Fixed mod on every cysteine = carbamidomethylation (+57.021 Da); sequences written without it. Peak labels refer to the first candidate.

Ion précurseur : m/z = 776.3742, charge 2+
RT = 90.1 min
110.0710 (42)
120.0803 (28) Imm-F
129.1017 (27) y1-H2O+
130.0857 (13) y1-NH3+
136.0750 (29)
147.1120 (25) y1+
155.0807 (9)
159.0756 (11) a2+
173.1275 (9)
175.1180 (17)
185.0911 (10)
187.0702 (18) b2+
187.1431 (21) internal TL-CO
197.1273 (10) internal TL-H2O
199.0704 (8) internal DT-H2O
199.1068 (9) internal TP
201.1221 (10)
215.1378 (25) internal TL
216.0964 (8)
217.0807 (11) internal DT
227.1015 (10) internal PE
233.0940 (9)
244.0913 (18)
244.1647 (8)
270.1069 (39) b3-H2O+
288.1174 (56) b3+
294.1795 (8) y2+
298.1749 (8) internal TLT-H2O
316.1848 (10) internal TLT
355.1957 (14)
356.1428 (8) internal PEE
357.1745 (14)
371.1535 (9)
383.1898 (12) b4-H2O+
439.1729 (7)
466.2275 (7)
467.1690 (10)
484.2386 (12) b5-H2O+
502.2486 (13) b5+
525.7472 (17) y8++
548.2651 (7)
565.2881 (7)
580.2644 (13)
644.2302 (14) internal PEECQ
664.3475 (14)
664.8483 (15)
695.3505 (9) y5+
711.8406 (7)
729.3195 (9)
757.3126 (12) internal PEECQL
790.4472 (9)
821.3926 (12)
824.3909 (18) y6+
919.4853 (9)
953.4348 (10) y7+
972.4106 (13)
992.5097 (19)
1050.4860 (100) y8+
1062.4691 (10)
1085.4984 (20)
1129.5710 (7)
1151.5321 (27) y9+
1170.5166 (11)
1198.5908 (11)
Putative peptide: ADTLTPEECQLFK, probability 99%
Modified residues: only the fixed ones
Theoretical neutral mass: 1550.7287 Da
Precursor mass error: +3.3 ppm
Intensity explained: 58%
Cleavages seen: 9 of 12
Species: Sparus aurata
Order not fixed by the main ion series: A1-D2, C9-L11

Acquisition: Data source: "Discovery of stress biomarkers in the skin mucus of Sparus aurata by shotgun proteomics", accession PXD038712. organism=Sparus aurata. Sample details: material: skin mucus; treatment: hypoxia. Protein digestion was performed with trypsin. Instrument of acquisition: Q Exactive.